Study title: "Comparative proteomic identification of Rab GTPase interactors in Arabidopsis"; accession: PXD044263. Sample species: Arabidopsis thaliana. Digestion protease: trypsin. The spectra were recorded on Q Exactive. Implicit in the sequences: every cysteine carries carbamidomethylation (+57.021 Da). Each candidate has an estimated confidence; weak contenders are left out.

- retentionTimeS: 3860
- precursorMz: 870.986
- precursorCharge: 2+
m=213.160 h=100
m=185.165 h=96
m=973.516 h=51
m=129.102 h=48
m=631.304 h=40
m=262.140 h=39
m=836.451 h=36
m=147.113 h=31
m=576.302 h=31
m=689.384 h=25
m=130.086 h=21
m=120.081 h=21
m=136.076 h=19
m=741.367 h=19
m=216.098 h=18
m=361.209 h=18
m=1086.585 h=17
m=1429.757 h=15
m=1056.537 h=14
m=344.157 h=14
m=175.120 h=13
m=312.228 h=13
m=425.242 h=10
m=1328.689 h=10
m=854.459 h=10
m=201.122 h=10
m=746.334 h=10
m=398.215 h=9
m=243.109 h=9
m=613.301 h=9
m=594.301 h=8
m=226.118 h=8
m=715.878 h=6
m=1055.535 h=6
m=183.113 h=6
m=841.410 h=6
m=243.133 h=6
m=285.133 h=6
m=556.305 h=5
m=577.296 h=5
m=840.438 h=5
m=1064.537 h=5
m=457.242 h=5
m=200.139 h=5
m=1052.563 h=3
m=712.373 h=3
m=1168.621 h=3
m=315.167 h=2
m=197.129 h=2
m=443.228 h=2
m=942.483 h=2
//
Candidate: VLVTNQLHFLSQVDK, probability 99%
Modified residues: none | Monoisotopic mass: 1739.9570 Da | Bonds covered: 11 of 14 | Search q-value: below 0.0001 | Residues whose order the peaks leave open: V1-L2, N5-Q6, S11-Q12
Fragment assignments: b2 = 213.160, a2 = 185.165, y8 = 973.516, y1-H2O = 129.102, y2 = 262.140, y7 = 836.451, y1 = 147.113, y5 = 576.302, y6 = 689.384, y1-NH3 = 130.086, imm(F) = 120.081, int. TN = 216.098, y3 = 361.209, y9 = 1086.585, y12 = 1429.757, int. TNQ = 344.157, b3 = 312.228, y11 = 1328.689, int. VT = 201.122, int. NQ = 243.109, int. VT-H2O = 183.113, int. HF = 285.133, int. TNQL = 457.242, int. VTN = 315.167, int. VTNQ = 443.228